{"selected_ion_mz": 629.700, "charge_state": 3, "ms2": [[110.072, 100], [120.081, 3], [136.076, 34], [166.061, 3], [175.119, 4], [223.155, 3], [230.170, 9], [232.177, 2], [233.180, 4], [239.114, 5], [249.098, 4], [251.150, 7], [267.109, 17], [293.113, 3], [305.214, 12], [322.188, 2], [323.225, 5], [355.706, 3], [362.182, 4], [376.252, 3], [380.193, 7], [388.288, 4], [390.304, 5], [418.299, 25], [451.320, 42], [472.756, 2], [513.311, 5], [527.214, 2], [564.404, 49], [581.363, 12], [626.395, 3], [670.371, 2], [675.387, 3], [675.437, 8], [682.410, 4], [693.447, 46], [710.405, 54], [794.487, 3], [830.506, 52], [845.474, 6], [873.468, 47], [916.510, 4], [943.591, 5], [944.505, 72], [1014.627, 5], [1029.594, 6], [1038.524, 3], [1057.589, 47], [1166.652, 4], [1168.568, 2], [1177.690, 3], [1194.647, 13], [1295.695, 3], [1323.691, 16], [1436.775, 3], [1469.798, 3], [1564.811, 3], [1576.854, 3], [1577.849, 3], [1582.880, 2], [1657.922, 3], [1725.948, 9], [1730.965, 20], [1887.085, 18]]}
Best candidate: [TMTpro]-IYEYALHELK[TMTpro]
Certainty: near certain
Runners-up: -
Modifications: a TMTpro tag on the N-terminus and a TMTpro tag on K10; Calculated mass: 1886.0799 Da; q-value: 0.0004; Measured neutral mass: 1886.078 Da
Ions assigned: 451.320 -> y(1)+; 564.404 -> y(2)+; 693.447 -> y(3)+; 830.506 -> y(4)+; 943.591 -> y(5)+; 1014.627 -> y(6)+; 1177.690 -> y(7)+; 1469.798 -> y(9)+; 418.299 -> b(1)+; 581.363 -> b(2)+; 710.405 -> b(3)+; 873.468 -> b(4)+; 944.505 -> b(5)+; 1057.589 -> b(6)+; 1194.647 -> b(7)+; 1323.691 -> b(8)+; 1436.775 -> b(9)+; 675.437 -> y(3)-H2O+; 390.304 -> a(1)+; 682.410 -> a(3)+; 845.474 -> a(4)+; 916.510 -> a(5)+; 1029.594 -> a(6)+; 1166.652 -> a(7)+; 1295.695 -> a(8)+; 1887.085 -> prec+; 223.155 -> internal-LH-CO; 239.114 -> internal-HE-CO; 249.098 -> internal-HE-H2O; 251.150 -> internal-LH; 267.109 -> internal-HE; 293.113 -> internal-YE; 322.188 -> internal-ALH; 362.182 -> internal-LHE-H2O; 380.193 -> internal-LHE; 527.214 -> internal-YEYA; 110.072 -> imm H; 136.076 -> imm Y; 305.214 -> cleaved tag

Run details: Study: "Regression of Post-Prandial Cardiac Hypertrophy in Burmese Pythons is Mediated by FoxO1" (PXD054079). The specimen is from Python bivittatus. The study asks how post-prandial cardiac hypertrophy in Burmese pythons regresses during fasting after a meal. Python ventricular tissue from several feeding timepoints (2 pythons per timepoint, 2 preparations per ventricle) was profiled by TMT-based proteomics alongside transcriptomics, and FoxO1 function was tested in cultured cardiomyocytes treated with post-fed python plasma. The digestion used trypsin. Spectra were acquired on Q Exactive HF-X. These are deconvoluted peaks, so an ion of higher charge, the precursor included, can appear at its 1+ m/z.